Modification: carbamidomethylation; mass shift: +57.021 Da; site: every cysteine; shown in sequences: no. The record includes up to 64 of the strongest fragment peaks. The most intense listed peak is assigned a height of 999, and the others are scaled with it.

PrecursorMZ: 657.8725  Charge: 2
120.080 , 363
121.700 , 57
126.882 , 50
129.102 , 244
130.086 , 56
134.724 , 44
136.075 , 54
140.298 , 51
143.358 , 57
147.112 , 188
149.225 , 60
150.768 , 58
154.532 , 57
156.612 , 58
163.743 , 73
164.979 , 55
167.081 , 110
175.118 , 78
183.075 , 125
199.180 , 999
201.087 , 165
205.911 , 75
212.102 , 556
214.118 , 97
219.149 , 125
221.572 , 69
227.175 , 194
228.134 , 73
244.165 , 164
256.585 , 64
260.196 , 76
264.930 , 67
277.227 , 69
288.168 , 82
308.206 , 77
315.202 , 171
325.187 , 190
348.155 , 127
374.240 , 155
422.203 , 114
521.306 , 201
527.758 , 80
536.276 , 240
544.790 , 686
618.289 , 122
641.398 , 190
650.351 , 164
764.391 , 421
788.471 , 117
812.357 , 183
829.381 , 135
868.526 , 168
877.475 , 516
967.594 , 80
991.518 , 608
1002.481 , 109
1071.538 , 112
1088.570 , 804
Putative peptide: IIPNLNEFNIK
Match probability: 99%
Modified residues: none
Monoisotopic mass: 1313.7343 Da
Mass error: -3.0 ppm
Matched intensity: 65%
Bond coverage: 9 of 10
Protein's organism: Flavobacterium johnsoniae
Matched peaks: 147.112 -> y1 | 260.196 -> y2 | 374.240 -> y3 | 521.306 -> y4 | 650.351 -> y5 | 764.391 -> y6 | 877.475 -> y7 | 991.518 -> y8 | 1088.570 -> y9 | 544.790 -> y9^2 | 227.175 -> b2 | 129.102 -> y1-18 | 130.086 -> y1-17 | 1071.538 -> y9-17 | 536.276 -> y9-17^2 | 199.180 -> a2 | 212.102 -> internal PN | 228.134 -> internal NL | 325.187 -> internal IPN | 120.080 -> imm F

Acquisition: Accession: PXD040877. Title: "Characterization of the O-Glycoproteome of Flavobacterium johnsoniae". The sample was prepared from Flavobacterium johnsoniae UW101. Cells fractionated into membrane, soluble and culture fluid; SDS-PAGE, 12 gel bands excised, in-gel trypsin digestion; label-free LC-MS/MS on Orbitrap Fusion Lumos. Experimental condition: strain: UW101; extract: SDS-PAGE gel bands, trypsin digest. Proteins were cut into peptides with trypsin. Data acquired on Orbitrap Fusion Lumos.